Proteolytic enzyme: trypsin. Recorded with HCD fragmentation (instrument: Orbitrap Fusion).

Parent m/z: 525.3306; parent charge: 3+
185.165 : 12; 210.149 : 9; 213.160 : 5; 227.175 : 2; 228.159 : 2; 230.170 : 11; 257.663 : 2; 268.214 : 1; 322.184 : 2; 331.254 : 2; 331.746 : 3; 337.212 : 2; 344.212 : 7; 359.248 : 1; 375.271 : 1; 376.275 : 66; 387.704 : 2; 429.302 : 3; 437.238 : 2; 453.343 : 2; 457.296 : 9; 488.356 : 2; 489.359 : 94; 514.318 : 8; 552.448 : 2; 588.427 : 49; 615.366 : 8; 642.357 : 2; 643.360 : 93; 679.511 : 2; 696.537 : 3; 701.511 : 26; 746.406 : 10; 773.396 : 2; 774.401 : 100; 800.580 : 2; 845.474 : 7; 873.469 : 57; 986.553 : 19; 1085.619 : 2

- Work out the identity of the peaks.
  y1 = 376.275, y2 = 489.359, y3 = 588.427, y4 = 701.511, y5 = 800.580, b1 = 344.212, b2 = 457.296, b3 = 514.318, b4 = 643.360, b5 = 774.401, b6 = 873.469, b7 = 986.553, b8 = 1085.619, y1-NH3 = 359.248, a2 = 429.302, a4 = 615.366, a5 = 746.406, a6 = 845.474, internal VL-CO = 185.165, internal VL = 213.160, whole tag = 230.170

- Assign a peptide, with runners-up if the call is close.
  [+229.1629]-NIGEMVLVLK[+229.1629] [0.99]

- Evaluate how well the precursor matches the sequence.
  From the calculated m/z, 525.3299, an error of +1.3 ppm follows.

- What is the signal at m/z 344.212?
  m/z 344.212 represents b1, namely the first residue (N), charge 1+.

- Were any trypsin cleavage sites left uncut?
  Missed sites: 0.